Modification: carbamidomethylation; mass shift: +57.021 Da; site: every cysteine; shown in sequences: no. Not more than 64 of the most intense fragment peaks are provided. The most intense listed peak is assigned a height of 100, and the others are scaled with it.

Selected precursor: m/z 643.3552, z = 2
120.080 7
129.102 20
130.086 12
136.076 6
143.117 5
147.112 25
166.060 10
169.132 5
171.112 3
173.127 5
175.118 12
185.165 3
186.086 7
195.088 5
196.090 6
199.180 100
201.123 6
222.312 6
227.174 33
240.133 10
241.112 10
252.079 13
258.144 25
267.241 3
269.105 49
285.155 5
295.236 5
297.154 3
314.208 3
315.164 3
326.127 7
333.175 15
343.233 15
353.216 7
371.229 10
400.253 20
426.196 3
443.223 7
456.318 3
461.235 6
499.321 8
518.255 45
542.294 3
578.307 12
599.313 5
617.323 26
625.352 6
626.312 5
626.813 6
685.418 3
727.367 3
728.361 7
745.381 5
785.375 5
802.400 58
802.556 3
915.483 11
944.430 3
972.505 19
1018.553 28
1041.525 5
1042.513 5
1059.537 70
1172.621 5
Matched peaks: 199.180: a2, 1059.537: y11, 802.400: y8, 518.255: y5, 227.174: b2, 617.323: y6, 258.144: y2-H2O, 147.112: y1, 129.102: y1-H2O, 972.505: y10, 333.175: y3, 343.233: a4, 578.307: y12-NH3 2+, 130.086: y1-NH3, 915.483: y9, 371.229: b4, 353.216: b4-H2O, 728.361: y7-NH3, 186.086: int GQ, 443.223: y4-H2O, 201.123: int LS, 461.235: y4, 745.381: y7, 1042.513: y11-NH3, 1172.621: y12, 173.127: int LS-CO, 1041.525: y11-H2O, 599.313: y6-H2O, 785.375: y8-NH3, 143.117: int GL-CO, 285.155: int GQV, 171.112: int GL, 314.208: b3, 315.164: y3-H2O, 727.367: y7-H2O
Likeliest peptide: LLSGLGQVGQGEK 99%
Molecular formula: C55H96N16O19
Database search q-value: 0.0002
Precursor neutral mass: 1284.696 Da

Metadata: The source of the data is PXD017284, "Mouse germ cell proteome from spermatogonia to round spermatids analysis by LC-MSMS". Origin (species): Mus musculus. Digestion was done with trypsin. Tandem mass spectra were obtained on Q Exactive HF by means of HCD fragmentation.